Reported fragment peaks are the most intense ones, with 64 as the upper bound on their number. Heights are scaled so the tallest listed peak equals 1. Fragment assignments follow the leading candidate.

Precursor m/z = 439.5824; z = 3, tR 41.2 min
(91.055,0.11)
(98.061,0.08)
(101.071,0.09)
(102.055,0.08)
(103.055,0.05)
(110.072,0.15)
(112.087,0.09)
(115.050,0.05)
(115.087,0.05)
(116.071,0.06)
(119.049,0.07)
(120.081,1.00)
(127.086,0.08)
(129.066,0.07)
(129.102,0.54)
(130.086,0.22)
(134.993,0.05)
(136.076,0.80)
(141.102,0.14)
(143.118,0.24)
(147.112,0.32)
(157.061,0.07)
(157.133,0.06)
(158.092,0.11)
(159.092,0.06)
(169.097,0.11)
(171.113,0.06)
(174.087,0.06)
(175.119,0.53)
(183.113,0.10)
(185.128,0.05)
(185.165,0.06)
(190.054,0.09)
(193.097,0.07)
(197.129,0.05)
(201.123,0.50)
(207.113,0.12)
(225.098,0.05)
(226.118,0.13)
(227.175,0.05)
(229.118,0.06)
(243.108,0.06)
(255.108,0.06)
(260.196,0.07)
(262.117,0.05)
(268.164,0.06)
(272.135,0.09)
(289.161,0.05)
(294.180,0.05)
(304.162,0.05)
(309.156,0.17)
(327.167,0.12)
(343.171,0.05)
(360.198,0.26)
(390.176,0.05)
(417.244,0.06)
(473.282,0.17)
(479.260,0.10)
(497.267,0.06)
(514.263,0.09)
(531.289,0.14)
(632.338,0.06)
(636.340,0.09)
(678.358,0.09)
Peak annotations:
y1 175.12
y2 289.16
y3 360.20
y4 473.28
y5 636.34
b1 171.11
b2 268.16
b5 497.27
y1-NH3 158.09
y2-NH3 272.14
y3-NH3 343.17
b5-H2O 479.26
a1 143.12
PAG internal 226.12
PAGT internal 327.17
Imm-R-NH3 112.09
Imm-Y 136.08
Shortlist:
  (cam)-LPAGTIAYLANR (prob. 0.85)
Mods: carbamidomethylation on the N-terminus; Formula: C59H97N17O17; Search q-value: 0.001

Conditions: Protease: trypsin. Fragmentation was carried out by HCD.